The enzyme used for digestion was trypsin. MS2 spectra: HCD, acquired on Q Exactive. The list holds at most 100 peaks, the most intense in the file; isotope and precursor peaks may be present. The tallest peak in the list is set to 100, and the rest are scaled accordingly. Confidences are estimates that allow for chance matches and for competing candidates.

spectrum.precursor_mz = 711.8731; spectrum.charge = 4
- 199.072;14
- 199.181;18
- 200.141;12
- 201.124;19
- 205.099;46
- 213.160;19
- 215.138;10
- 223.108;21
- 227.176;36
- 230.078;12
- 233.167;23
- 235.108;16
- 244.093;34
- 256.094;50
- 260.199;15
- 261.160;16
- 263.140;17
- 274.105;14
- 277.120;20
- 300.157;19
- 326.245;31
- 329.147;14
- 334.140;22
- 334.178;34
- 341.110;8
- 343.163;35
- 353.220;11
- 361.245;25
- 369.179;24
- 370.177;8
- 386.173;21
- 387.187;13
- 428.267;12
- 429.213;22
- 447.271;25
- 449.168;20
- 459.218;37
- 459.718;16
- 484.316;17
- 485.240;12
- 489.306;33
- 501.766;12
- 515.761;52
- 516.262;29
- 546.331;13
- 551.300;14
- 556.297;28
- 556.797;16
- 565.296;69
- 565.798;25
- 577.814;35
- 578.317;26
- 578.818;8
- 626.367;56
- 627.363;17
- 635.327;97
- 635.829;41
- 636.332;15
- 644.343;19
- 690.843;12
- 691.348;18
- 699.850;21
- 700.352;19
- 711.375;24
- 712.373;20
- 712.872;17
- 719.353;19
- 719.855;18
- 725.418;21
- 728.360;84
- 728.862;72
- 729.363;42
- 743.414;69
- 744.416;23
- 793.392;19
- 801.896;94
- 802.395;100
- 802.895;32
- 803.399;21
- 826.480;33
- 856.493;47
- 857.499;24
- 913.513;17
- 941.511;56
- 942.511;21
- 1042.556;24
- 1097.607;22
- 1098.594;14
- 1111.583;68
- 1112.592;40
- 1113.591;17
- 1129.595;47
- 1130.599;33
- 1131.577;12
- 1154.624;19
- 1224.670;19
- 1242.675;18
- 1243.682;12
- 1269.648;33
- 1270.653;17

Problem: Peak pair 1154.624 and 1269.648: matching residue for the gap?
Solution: For a gap of 115.024, the match is asparagine (N) with deamidation, with residue mass 115.027.

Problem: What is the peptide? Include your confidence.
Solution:
1. KWIDTVLGESIFGEN(deam)GGVDTVHQTLK, near certain, 99%

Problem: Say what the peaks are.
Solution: internal TV = 201.124 | internal FG = 205.099 | internal VL = 213.160 | internal TL = 215.138 | internal N(deam)GG = 230.078 | internal IF-CO = 233.167 | internal GES-H2O = 256.094 | y2 = 260.199 | internal IF = 261.160 | internal GES = 274.105 | internal LGE = 300.157 | internal N(deam)GGV = 329.147 | internal FGE = 334.140 | y3 = 361.245 | internal LGES = 387.187 | b3 = 428.267 | internal FGEN(deam) = 449.168 | y4 = 489.306 | b10-H2O^2 = 556.297 | b10-H2O^2 M+1 = 556.797 | b10^2 = 565.296 | b10^2 M+1 = 565.798 | y11^2 = 577.814 | y11^2 M+1 = 578.317 | y11^2 M+2 = 578.818 | y5 = 626.367 | y12^2 = 635.327 | y12^2 M+1 = 635.829 | y12^2 M+2 = 636.332 | b5 = 644.343 | y13-H2O^2 = 690.843 | y13-NH3^2 = 691.348 | y13^2 = 699.850 | y13^2 M+1 = 700.352 | y14-H2O^2 = 719.353 | y14-H2O^2 M+1 = 719.855 | y14^2 = 728.360 | y14^2 M+1 = 728.862 | y14^2 M+2 = 729.363 | b6 = 743.414 | b6 M+1 = 744.416 | y15-NH3^2 = 793.392 | y15^2 = 801.896 | y15^2 M+1 = 802.395 | y15^2 M+2 = 802.895 | y15^2 M+3 = 803.399 | y7 = 826.480 | b7 = 856.493 | b7 M+1 = 857.499 | b8 = 913.513 | y8 = 941.511 | y8 M+1 = 942.511 | b9 = 1042.556 | y10 = 1097.607 | b10-H2O = 1111.583 | b10-H2O M+1 = 1112.592 | b10-H2O M+2 = 1113.591 | b10 = 1129.595 | b10 M+1 = 1130.599 | y11 = 1154.624 | b11-H2O = 1224.670 | b11 = 1242.675 | b11 M+1 = 1243.682 | y12 = 1269.648 | y12 M+1 = 1270.653

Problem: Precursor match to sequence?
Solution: That is an error of +10.2 ppm, since the calculated m/z is 711.8658.

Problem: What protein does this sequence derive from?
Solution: Calponin-homology (CH) domain-containing protein (NEMVEDRAFT_v1g88915, A7RPB8), residues 32 to 57.

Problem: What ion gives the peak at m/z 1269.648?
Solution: m/z 1269.648 corresponds to y12, i.e. the last 12 residues (NGGVDTVHQTLK), charge 1+.

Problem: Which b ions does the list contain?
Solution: b3, b5, b6, b7, b8, b9, b10 and b11.